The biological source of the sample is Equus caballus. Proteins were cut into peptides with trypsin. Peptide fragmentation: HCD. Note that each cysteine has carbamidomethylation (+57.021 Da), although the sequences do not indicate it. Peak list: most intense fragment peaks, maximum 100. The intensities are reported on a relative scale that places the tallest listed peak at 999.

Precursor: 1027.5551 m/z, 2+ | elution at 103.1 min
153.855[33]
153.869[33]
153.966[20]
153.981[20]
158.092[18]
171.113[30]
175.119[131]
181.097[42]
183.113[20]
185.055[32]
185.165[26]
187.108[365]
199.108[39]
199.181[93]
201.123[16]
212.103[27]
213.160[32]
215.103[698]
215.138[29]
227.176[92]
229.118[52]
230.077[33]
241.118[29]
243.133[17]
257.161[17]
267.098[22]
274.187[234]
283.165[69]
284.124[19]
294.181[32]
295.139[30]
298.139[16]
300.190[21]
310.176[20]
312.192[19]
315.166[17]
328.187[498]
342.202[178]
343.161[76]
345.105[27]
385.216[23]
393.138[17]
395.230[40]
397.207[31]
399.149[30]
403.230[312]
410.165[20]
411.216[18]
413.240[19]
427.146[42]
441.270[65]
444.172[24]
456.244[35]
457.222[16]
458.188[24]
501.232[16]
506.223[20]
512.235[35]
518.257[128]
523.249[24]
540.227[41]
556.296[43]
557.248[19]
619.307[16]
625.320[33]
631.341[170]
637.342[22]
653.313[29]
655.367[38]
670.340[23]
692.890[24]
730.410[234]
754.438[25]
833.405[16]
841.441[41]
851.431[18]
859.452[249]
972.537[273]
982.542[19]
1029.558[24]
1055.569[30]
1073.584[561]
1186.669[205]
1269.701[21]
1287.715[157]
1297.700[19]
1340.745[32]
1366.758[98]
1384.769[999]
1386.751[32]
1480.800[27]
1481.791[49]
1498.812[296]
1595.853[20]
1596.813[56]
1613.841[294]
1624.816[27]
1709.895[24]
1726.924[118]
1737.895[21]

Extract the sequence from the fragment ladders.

Precursor m/z 1027.5551, charge 2+, neutral mass 2053.096 Da.

From the C-terminus, the y series, with water plus one proton (19.018) as its origin:
y1 175.119: +156.101 = R
y2 274.187: +99.068 = V
y3 403.230: +129.043 = E
y4 518.257: +115.027 = D
y5 631.341: +113.084 = L/I
y6 730.410: +99.069 = V
y7 859.452: +129.042 = E
y8 972.537: +113.085 = L/I
y9 1073.584: +101.047 = T
y10 1186.669: +113.085 = L/I
y11 1287.715: +101.046 = T
y12 1384.769: +97.054 = P
y13 1498.812: +114.043 = N
y14 1613.841: +115.029 = D
y15 1726.924: +113.083 = L/I
Between the last y ion and the whole peptide (MH+): 327.18 = residues not identified by this step

Take a proton (1.007) as the start and read the b series from the N-terminus:
b2 215.103: +214.096 = a gap that may be D + V (this step gives no order)
b3 328.187: +113.084 = L/I
b4 441.270: +113.083 = L/I
b5 556.296: +115.026 = D
b6 670.340: +114.044 = N

That gives <gap 214.096>LLDNPTLTLEVLDEVR; these steps do not settle the rest. I and L are not distinguished.

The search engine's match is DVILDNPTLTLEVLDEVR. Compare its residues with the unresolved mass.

- DV: calculated 214.095, observed 214.096
Whole peptide: calculated 2053.094 Da, measured 2053.096.

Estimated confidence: high, 99%
Assignments: 158.09 (y1-NH3); 171.11 (int. PT-CO); 175.12 (y1); 181.10 (int. PT-H2O); 185.17 (int. VI-CO); 187.11 (a2); 199.11 (int. PT); 199.18 (int. IL-CO); 201.12 (int. LD-CO); 212.10 (int. NP); 213.16 (int. VI); 215.10 (b2); 215.14 (int. TL); 227.18 (int. IL); 229.12 (int. LD); 230.08 (int. DN); 243.13 (int. LE); 257.16 (y2-NH3); 274.19 (y2); 294.18 (int. PTL-H2O); 300.19 (a3); 310.18 (b3-H2O); 312.19 (int. PTL); 328.19 (b3); 342.20 (int. ILD); 343.16 (int. LDN); 385.22 (y3-H2O); 403.23 (y3); 413.24 (int. PTLT); 441.27 (b4); 456.24 (int. ILDN); 501.23 (y4-NH3); 518.26 (y4); 556.30 (b5); 631.34 (y5); 653.31 (b6-NH3); 655.37 (int. PTLTLE); 670.34 (b6); 692.89 (y12^2); 730.41 (y6); 841.44 (y7-H2O); 859.45 (y7); 972.54 (y8); 1055.57 (y9-H2O); 1073.58 (y9); 1186.67 (y10); 1269.70 (y11-H2O); 1287.72 (y11); 1366.76 (y12-H2O); 1384.77 (y12); 1480.80 (y13-H2O); 1481.79 (y13-NH3); 1498.81 (y13); 1596.81 (y14-NH3); 1613.84 (y14); 1709.90 (y15-NH3); 1726.92 (y15)